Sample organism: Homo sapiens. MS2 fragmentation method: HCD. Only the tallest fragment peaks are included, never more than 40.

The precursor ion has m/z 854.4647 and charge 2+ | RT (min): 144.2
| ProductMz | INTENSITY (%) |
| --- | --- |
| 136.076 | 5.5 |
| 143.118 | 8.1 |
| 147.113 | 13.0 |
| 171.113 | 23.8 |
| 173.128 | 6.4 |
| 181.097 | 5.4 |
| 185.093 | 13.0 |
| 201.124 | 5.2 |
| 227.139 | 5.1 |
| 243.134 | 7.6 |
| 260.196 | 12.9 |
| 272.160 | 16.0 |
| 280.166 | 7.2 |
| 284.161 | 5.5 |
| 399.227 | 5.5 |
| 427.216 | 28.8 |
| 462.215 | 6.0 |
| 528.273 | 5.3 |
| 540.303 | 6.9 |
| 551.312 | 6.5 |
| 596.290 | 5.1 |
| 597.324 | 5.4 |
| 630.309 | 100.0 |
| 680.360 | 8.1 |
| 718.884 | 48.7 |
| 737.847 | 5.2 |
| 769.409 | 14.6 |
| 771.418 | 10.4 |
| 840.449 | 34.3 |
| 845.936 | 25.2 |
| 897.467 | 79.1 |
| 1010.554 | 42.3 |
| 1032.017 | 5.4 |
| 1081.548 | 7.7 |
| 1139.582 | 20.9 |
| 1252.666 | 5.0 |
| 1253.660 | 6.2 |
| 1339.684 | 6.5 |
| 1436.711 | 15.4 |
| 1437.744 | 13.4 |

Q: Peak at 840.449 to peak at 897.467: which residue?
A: The difference is 57.018, which corresponds to glycine (G), residue mass 57.021.

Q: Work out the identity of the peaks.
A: 147.113: y1 +K | 462.215: y4 +GEE | 630.309: y6 +PA | 840.449: y8 +PI | 897.467: y9 +G | 1010.554: y10 +L | 1252.666: y12 +LE | 718.884: y14++ +PS | 769.409: y15++ +T | 171.113: b2 +VA | 272.160: b3 +T | 551.312: b6-H2O | 680.360: b7-H2O | 143.118: a2 | 173.128: internal SL-CO | 185.093: internal PS | 201.124: internal SL | 243.134: internal LE | 427.216: internal PSLE | 540.303: internal PSLEL | 597.324: internal PSLELG | 1253.660: y12 isotope

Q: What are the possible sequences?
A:
- VATPSLELGPIPAGEEK, 99%

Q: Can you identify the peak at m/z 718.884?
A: The ion y14++ accounts for m/z 718.884: the last 14 residues (PSLELGPIPAGEEK), charge 2+.

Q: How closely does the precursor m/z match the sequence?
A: By calculation the m/z is 854.4618, which means an error of +3.4 ppm.

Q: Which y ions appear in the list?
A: y1, y4, y6, y8, y9, y10, y12, y14 and y15.